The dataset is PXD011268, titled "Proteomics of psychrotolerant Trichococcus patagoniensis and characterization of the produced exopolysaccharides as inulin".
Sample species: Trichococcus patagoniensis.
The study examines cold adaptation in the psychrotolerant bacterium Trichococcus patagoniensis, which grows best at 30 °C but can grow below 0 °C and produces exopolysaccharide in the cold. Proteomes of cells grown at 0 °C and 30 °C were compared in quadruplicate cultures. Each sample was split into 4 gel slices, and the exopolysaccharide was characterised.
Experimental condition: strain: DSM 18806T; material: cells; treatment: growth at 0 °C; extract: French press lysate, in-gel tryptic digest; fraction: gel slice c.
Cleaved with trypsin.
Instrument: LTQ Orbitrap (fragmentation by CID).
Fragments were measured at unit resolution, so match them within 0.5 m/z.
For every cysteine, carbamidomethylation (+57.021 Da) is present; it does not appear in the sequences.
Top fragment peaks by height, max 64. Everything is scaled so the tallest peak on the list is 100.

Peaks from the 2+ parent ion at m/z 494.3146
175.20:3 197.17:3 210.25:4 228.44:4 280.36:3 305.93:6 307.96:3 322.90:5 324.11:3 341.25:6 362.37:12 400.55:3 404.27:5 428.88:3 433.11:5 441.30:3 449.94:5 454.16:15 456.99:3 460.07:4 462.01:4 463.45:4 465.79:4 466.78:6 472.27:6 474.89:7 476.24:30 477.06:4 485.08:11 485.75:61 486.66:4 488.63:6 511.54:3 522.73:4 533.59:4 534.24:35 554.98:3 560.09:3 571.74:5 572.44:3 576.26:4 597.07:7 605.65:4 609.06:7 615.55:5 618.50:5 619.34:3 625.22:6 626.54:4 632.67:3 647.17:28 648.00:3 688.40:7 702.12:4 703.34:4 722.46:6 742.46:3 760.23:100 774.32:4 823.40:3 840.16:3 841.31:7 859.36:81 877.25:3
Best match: KVLITAGGTK (confident)
PTMs: none
Precursor mass error: +2.2 ppm
Explained intensity: 49%
Cleavages seen: 5 of 9
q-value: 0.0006
Protein: Coenzyme A biosynthesis bifunctional protein CoaBC (coaBC, A0A2T5IL40)
Protein positions: 192-201
Species: Trichococcus patagoniensis
Precursor neutral mass: 986.615 Da
Residues whose order the peaks leave open: A6-K10
Fragment ions: y5 at 433.11 | y6 at 534.24 | y7 at 647.17 | y8 at 760.23 | y9 at 859.36 | b3 at 341.25 | b4 at 454.16 | b9-18 at 823.40 | y4 or b8-17^2 at 362.37 | p-18^2 at 485.08 | y7 M+1 at 648.00